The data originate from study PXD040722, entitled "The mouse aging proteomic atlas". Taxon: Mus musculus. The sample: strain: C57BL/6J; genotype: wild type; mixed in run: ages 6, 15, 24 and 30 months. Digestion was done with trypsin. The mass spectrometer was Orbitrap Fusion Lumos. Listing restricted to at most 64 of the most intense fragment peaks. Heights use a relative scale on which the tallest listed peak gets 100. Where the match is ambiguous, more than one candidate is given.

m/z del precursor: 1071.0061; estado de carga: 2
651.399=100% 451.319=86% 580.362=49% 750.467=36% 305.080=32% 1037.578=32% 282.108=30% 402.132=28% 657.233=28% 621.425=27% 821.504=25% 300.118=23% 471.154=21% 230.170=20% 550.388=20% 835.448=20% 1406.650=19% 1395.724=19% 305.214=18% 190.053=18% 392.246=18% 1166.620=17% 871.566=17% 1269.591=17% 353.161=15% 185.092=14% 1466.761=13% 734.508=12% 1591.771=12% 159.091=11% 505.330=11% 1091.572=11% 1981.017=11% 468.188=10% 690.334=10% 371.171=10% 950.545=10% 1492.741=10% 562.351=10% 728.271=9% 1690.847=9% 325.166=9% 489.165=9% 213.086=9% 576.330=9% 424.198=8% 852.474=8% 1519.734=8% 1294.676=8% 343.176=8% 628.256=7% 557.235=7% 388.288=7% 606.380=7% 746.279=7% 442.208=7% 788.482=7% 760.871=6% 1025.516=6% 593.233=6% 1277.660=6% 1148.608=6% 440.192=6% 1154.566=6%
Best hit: [Acetyl]-M[Oxidation]DPSWATQESEAVAEK[TMTpro]
Assignment confidence: 0.99
Competing matches: -
Error: +1.0 ppm
Share of listed intensity explained: 66%
Bonds covered: 15 of 15
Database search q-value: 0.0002
Protein's organism: Mus musculus
Assignments: 651.399 = y3, 451.319 = y1, 580.362 = y2, 750.467 = y4, 305.080 = b2, 1037.578 = y7, 282.108 = int(DPS-H2O), 402.132 = b3, 657.233 = b5-H2O, 821.504 = y5, 300.118 = int(DPS), 471.154 = b4-H2O, 1395.724 = y10, 305.214 = tag ion, 190.053 = b1, 1166.620 = y8, 353.161 = int(PSW-H2O), 185.092 = int(PS), 1466.761 = y11, 159.091 = imm. W, 371.171 = int(PSW), 950.545 = y6, 562.351 = y2-H2O, 728.271 = b6-H2O, 489.165 = b4, 213.086 = int(DP), 1294.676 = y9, 746.279 = b6, 442.208 = int(PSWA), 1277.660 = y9-NH3, 1148.608 = y8-H2O